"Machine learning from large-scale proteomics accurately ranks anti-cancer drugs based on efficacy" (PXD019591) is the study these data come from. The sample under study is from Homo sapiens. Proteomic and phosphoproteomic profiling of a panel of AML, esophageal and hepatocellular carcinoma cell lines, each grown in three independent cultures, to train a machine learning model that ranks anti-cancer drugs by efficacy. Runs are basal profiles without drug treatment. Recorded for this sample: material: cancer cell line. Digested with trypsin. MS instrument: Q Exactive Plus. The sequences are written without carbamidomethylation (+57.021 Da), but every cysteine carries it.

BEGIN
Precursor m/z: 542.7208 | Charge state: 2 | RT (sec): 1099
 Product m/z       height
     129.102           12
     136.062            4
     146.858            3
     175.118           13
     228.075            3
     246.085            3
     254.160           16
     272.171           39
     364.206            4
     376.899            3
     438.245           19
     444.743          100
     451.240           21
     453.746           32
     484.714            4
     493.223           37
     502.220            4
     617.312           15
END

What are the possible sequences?
RPQS[Phospho]PS[Phospho]PR (confident, 99%)

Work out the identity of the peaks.
175.118 is y1 | 272.171 is y2 | 254.160 is b2 | 438.245 is y4-H3PO4 | 364.206 is b3-H2O | 451.240 is b4-H3PO4

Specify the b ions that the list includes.
b2.

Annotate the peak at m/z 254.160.
You are looking at b2 at m/z 254.160, which corresponds to the first 2 residues (RP), charge 1+.